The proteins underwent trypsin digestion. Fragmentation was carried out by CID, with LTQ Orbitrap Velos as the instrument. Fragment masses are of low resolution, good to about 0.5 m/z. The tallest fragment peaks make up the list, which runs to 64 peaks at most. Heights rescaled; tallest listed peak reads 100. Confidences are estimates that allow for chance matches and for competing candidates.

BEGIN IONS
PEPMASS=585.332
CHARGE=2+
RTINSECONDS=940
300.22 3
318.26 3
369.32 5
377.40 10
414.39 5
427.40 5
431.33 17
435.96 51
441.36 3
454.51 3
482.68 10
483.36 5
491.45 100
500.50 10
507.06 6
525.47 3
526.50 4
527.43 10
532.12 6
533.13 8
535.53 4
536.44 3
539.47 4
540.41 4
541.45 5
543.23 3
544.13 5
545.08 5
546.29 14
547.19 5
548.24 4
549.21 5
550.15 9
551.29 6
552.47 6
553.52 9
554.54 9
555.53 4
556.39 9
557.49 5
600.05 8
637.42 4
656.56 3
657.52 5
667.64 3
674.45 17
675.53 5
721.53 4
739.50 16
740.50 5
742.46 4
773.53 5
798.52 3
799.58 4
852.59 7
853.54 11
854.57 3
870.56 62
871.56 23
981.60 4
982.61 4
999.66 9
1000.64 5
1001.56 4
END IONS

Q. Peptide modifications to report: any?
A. Nope.

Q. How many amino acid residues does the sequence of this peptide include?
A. It contains 11 residues.

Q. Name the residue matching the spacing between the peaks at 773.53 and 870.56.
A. The match is proline (P): gap 97.03, residue mass 97.05.

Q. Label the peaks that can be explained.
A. 318.26 is y3 | 431.33 is y4 | 546.29 is y5 | 674.45 is y6 | 773.53 is y7 | 870.56 is y8 | 435.96 is y8²⁺ | 999.66 is y9 | 500.50 is y9²⁺ | 550.15 is y10²⁺ | 739.50 is b7 | 414.39 is y4-NH3 | 853.54 is y8-NH3 | 981.60 is y9-H2O | 491.45 is y9-H2O²⁺ | 721.53 is b7-H2O | 369.32 is a4 | 547.19 is y5 M+1 | 675.53 is y6 M+1 | 740.50 is b7 M+1 | 854.57 is y8-NH3 M+1 | 871.56 is y8 M+1 | 1000.64 is y9 M+1

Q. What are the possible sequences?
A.
  AVEPVKDINGK, 0.99

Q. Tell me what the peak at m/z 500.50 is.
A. The peak at m/z 500.50 comes from y9²⁺, that is, the last 9 residues (EPVKDINGK), charge 2+.

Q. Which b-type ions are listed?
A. b7.

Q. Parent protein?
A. Kunitz trypsin inhibitor 5 (KTI5, Q9LMU2), residues 25 to 35 (not unique: other genes encoding it, 2).